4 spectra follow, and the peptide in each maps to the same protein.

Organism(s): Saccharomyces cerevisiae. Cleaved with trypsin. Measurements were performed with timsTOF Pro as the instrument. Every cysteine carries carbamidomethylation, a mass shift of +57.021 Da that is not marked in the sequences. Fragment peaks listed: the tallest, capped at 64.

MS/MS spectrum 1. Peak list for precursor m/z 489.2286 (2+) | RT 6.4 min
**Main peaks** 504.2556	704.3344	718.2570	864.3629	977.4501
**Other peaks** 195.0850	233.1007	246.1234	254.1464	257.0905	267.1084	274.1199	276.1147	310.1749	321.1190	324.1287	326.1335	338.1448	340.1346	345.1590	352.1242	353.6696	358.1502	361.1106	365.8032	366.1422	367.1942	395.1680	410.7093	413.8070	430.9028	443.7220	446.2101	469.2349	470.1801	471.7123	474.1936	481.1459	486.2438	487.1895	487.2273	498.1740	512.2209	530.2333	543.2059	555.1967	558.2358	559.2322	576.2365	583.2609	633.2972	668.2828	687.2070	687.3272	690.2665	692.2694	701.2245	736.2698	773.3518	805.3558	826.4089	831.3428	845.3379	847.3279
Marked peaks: 195.0850: int HG, 246.1234: a(2), 267.1084: int EH, 274.1199: b(2), 310.1749: y(2), 324.1287: int EHG, 338.1448: int AEH, 345.1590: b(3), 358.1502: int HGY, 367.1942: y(3), 395.1680: int AEHG, 486.2438: y(4)-H2O, 487.1895: int EHGY, 487.2273: y(4)-NH3, 498.1740: int CAEH, 504.2556: y(4), 633.2972: y(5), 668.2828: b(6), 704.3344: y(6), 831.3428: b(7), 864.3629: y(7), 977.4501: prec
Call: ICAEHGYK (prob. 99%)

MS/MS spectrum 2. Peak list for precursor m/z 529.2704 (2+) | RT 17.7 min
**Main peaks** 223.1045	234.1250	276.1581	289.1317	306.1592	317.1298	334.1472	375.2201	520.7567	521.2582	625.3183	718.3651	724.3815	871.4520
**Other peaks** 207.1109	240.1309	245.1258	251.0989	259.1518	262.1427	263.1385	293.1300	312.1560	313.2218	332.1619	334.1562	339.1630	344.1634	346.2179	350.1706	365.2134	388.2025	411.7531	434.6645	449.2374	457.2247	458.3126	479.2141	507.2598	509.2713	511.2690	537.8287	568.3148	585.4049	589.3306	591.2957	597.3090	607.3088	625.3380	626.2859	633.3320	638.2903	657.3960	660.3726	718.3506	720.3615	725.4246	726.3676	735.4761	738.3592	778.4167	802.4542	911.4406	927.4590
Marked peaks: 263.1385: int YV, 276.1581: y(2), 306.1592: a(2), 332.1619: int VSY-H2O, 334.1562: b(2), 350.1706: int VSY, 375.2201: y(3), 449.2374: int VSYV, 479.2141: int SYVE, 520.7567: prec-NH3(2+), 521.2582: y(4)-NH3, 607.3088: y(5)-H2O, 625.3183: y(5), 724.3815: y(6), 871.4520: y(7), 911.4406: b(7)
Call: WFVSYVEK (prob. 99%)

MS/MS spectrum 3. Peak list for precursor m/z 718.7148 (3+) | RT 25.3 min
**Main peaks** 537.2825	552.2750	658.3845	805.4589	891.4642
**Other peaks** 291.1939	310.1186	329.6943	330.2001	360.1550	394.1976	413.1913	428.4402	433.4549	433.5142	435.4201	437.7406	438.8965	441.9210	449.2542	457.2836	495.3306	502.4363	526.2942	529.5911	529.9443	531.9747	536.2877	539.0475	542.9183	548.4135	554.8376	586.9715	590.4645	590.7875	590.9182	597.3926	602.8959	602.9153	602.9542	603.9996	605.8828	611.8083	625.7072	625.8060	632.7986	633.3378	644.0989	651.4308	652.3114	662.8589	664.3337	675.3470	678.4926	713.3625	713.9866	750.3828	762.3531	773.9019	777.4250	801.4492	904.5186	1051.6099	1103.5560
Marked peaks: 310.1186: b(3), 329.6943: y(6)(2+), 360.1550: int PDF, 526.2942: y(9)(2+), 536.2877: b(5), 552.2750: b(10)(2+), 625.8060: b(11)(2+), 658.3845: y(6), 664.3337: b(6), 675.3470: b(12)(2+), 777.4250: b(7), 805.4589: y(7), 891.4642: b(8), 904.5186: y(8), 1051.6099: y(9), 1103.5560: b(10)
Call: DGHLIQLNPDFVFPIVSSR (prob. 99%)

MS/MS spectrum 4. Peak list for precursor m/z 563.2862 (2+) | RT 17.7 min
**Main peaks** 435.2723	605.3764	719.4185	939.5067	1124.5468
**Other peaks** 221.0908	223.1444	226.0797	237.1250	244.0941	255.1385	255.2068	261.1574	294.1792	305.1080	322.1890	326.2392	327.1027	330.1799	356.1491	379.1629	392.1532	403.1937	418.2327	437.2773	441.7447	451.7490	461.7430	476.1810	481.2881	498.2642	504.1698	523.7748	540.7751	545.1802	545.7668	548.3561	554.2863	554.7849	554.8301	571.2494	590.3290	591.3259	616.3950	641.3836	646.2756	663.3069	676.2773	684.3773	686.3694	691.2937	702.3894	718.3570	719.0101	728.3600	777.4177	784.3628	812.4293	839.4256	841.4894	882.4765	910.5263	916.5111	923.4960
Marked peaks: 221.0908: int GY, 226.0797: b(3)-H2O, 244.0941: b(3), 261.1574: int LF, 322.1890: y(2), 392.1532: int GYNG, 435.2723: y(3), 441.7447: y(7)(2+), 461.7430: y(8)-NH3(2+), 504.1698: b(5)-NH3, 548.3561: y(4), 554.2863: prec-H2O(2+), 605.3764: y(5), 702.3894: y(6)-NH3, 719.4185: y(6), 882.4765: y(7), 939.5067: y(8)
Call: GEGYNGLLFR (prob. 99%)

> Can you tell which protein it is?
Uncharacterized protein YMR209C (YMR209C, Q03648).

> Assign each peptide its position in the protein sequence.
WFVSYVEK (30-37), GEGYNGLLFR (99-108), ICAEHGYK (172-179), DGHLIQLNPDFVFPIVSSR (182-200).

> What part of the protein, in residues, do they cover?
That is 45 of 457 residues, so 10%.